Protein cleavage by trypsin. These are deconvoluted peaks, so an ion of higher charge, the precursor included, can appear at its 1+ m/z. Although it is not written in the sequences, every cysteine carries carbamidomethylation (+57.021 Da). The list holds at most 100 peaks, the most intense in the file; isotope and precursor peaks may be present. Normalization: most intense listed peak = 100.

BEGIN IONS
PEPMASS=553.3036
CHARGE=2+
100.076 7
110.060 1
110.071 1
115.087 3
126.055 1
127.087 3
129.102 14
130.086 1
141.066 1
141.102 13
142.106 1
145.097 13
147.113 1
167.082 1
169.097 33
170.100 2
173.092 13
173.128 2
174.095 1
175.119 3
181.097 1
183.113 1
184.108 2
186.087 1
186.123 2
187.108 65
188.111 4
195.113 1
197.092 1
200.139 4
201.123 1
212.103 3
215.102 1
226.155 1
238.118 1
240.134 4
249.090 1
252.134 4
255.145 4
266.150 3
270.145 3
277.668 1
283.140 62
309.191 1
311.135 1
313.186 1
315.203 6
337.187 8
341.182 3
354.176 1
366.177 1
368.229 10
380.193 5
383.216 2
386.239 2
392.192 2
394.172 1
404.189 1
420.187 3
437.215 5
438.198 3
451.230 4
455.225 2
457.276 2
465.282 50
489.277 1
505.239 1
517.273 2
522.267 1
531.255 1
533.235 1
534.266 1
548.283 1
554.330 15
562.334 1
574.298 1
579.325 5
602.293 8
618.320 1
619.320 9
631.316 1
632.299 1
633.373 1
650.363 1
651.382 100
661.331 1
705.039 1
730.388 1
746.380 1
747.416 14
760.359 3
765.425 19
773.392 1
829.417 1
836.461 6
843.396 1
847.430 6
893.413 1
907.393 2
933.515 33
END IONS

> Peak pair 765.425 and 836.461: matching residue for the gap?
Between the peaks lies a gap of 71.036, matching alanine (A), for which the residue mass is 71.037.

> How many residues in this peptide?
Its length is 12 residues.

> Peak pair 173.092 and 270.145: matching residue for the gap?
That is a gap of 97.053, so it matches proline (P) (residue mass 97.053).

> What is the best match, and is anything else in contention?
ATPANPPAAKPA
Conf.: 0.99

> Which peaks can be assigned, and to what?
651.382 -> y7; 187.108 -> y2; 283.140 -> int. PAN; 465.282 -> int. PPAAK; 169.097 -> y2-18; 933.515 -> y10; 765.425 -> y8; 145.097 -> a2; 173.092 -> b2; 368.229 -> y4-18; 337.187 -> int. PPAA; 315.203 -> y3; 836.461 -> y9; 380.193 -> int. PANP; 437.215 -> b5-18; 240.134 -> int. PAA; 200.139 -> int. AK; 252.134 -> b3-18; 188.111 -> y2 13C; 341.182 -> b4; 270.145 -> b3; 438.198 -> b5-17; 266.150 -> int. PPA; 212.103 -> int. NP; 455.225 -> b5; 386.239 -> y4; 170.100 -> y2-18 13C; 184.108 -> int. NP-28; 383.216 -> y8^2+; 457.276 -> y5; 632.299 -> b7-17; 548.283 -> int. PANPPA; 277.668 -> y6^2+; 773.392 -> b9-18; 631.316 -> b7-18; 313.186 -> a4; 186.087 -> int. AN; 562.334 -> int. PPAAKP; 174.095 -> b2 13C; 195.113 -> int. PP; 226.155 -> int. KP; 534.266 -> b6-18

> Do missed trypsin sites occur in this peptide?
None were missed.

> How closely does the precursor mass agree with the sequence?
The error is -0.1 ppm, given a calculated m/z of 553.3037.

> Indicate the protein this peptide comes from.
Eukaryotic translation initiation factor 2A (LOC104214969, A0A1U7VMD0, Nicotiana sylvestris), residues 454 to 465 (other genes whose proteins hold it: 5).

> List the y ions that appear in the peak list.
y2, y3, y4, y5, y6, y7, y8, y9 and y10.